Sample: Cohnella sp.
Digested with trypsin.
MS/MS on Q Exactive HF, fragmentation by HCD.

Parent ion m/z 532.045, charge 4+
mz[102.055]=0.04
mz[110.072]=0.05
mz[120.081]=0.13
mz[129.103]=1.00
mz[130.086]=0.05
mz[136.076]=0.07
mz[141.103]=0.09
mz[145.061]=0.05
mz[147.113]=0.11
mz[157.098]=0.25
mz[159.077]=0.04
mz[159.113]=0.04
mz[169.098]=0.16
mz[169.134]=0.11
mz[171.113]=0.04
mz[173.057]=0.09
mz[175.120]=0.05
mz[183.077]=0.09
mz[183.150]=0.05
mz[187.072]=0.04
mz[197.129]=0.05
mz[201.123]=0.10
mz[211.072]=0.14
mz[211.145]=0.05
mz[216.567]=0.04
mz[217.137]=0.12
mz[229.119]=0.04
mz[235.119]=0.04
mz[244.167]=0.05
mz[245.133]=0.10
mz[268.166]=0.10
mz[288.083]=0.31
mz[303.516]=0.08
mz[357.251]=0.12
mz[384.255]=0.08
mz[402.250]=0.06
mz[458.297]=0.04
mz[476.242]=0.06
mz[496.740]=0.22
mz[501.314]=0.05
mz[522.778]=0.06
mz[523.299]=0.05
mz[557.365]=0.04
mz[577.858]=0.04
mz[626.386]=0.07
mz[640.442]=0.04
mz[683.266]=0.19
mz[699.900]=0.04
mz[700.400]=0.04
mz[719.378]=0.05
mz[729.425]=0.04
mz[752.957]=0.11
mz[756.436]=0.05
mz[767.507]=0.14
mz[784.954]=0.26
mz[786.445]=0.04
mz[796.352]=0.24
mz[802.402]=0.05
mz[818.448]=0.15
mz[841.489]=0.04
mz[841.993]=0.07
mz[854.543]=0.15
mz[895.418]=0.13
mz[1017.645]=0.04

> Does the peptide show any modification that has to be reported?
Yes, the following: oxidation on M9.

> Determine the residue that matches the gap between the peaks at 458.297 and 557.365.
Subtraction gives 99.068, which matches the residue mass of valine (V) (99.068).

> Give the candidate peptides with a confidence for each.
GVDGDLGIM[+15.9949]PHHIPLVTPLK
Confidence: secure

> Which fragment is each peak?
a_2 129.103; internal DGD 288.083; y_14²⁺ 784.954; b_2 157.098; y_7 767.507; y_3 357.251; y_1 147.113; y_14-CH4SO²⁺ 752.957; y_7²⁺ 384.255; y_15²⁺+i 841.993; y_11²⁺ 626.386; imm(H) 110.072; y_1-NH3 130.086; y_13²⁺ 756.436; y_10²⁺ 577.858; y_4 458.297; y_15²⁺ 841.489; y_12²⁺+i 700.400; y_9 1017.645; y_5 557.365; y_12²⁺ 699.900

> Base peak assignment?
m/z 129.103 is labelled a_2, which refers to the first 2 residues (GV), charge 1+, minus CO.

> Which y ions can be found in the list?
y1, y3, y4, y5, y7, y9, y10, y11, y12, y13, y14 and y15.

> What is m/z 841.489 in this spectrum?
Ion: y_15²⁺. m/z: 841.489. Corresponds to the last 15 residues (LGIMPHHIPLVTPLK), charge 2+.